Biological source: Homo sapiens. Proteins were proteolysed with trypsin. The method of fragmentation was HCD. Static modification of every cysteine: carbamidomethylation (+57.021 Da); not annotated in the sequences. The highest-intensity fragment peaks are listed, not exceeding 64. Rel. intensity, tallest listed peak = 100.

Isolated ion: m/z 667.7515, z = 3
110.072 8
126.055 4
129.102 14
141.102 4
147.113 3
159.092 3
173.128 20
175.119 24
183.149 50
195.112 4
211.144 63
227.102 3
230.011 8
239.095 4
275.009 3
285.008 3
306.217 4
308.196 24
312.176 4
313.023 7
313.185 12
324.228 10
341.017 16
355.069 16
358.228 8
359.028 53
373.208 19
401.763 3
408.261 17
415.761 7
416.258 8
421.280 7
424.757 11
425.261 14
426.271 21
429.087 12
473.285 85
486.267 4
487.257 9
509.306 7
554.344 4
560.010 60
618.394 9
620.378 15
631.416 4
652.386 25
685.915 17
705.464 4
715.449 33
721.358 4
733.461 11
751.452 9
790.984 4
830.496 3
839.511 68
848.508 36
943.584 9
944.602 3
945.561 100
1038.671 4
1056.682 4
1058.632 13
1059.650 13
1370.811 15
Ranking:
  IPIPPLPSKLPPVNLIHR [99%]
Mods: none
Molecular formula: C96H161N25O21
Theoretical neutral mass: 2000.2299 Da
Mass error: +1.4 ppm
Intensity explained: 66%
Bond coverage: 11 of 17
From protein: Developmental pluripotency-associated protein 4 (DPPA4, Q7L190)
Species: Homo sapiens
Neutral mass: 2000.233 Da
Order not fixed by the main ion series: I1-P2, P5-L6, P7-L10, N14-L15
Ion assignments: 175.119 is y1, 312.176 is y2, 425.261 is y3, 652.386 is y5, 751.452 is y6, 848.508 is y7, 424.757 is y7(2+), 945.561 is y8, 473.285 is y8(2+), 1370.811 is y12, 685.915 is y12(2+), 790.984 is y14(2+), 839.511 is y15(2+), 560.010 is y15(3+), 211.144 is b2, 324.228 is b3, 421.280 is b4, 631.416 is b6, 1056.682 is b10, 830.496 is y15-H2O(2+), 306.217 is b3-H2O, 1038.671 is b10-H2O, 183.149 is a2, 195.112 is int(PP), 308.196 is int(PIP), 313.185 is int(PSK), 426.271 is int(LPSK), 620.378 is int(PPLPSK), 110.072 is imm H